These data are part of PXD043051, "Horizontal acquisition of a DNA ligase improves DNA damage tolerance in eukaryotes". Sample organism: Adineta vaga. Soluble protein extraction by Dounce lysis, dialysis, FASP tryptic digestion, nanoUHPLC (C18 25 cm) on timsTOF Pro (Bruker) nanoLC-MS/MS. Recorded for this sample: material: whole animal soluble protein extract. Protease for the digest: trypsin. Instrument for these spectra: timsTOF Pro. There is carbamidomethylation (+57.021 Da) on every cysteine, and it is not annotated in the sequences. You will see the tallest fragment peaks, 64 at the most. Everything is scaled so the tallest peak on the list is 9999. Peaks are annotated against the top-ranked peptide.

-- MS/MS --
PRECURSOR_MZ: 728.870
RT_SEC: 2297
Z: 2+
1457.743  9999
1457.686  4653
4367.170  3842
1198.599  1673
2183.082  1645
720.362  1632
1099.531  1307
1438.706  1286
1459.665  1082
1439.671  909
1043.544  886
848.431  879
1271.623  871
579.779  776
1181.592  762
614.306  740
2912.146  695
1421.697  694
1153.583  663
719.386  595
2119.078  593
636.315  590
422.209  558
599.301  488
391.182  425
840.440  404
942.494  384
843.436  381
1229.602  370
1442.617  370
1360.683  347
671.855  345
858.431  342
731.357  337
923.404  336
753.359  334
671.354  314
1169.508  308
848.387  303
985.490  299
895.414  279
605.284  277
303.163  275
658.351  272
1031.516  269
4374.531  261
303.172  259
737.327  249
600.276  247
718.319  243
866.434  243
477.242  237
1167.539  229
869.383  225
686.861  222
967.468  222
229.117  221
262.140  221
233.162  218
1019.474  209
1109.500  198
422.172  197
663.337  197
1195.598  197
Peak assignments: y2 +DK (262.140), y3 +E (391.182), y8 (942.494), y9 +T (1043.544), y12^2 +LGQ (671.354), b2 +DL (229.117), b7 (753.359), b8 +L (866.434), b9^2 +S (477.242), b11 +LE (1195.598), y10-18 (1153.583), b8-18 (848.431), prec-17^2 (720.362), y12^2 iso1 (671.855)
Best hit: DLGQTTHLSLEDK, probability 90%
Modifications: none; Calculated monoisotopic mass: 1455.7205 Da; Share of listed intensity explained: 14%; Cleavages seen: 9 of 12; Order not shown by the fragments: G3-Q4, T6-H7, D12-K13